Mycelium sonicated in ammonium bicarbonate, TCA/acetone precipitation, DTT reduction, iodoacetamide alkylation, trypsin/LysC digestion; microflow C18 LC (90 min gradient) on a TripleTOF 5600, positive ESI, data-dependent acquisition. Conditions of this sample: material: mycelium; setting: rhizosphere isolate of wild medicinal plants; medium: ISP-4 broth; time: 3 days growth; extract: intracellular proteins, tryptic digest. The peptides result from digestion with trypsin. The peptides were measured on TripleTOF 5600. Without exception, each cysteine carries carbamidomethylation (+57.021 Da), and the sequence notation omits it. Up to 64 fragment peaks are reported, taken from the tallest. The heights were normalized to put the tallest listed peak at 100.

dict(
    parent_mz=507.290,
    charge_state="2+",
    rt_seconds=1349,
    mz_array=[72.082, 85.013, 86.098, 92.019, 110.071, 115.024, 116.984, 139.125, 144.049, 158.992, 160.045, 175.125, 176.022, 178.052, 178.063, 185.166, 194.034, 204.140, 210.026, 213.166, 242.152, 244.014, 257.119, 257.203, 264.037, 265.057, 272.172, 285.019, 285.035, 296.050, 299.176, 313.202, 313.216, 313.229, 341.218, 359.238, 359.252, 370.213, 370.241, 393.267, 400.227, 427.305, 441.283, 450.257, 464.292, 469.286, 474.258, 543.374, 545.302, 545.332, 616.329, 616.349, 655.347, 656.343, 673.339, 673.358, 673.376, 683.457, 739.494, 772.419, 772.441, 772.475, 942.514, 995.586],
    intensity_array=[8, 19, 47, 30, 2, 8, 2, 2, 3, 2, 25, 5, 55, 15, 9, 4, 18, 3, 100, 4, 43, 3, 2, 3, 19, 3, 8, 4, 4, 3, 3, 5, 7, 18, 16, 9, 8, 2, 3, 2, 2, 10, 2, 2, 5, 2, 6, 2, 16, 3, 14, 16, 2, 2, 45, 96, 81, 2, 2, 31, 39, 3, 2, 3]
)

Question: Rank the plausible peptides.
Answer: AGLVGAADLAR
Estimated confidence: high

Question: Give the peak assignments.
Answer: V immonium = 72.082 | L/I immonium = 86.098 | b3 = 242.152 | b4 = 341.218 | y3 = 359.238 | a6 = 441.283 | b6 = 469.286 | y4 = 474.258 | y5 = 545.302 | y6 = 616.349 | b8 = 655.347 | y7-NH3 = 656.343 | y7 = 673.358 | y8 = 772.441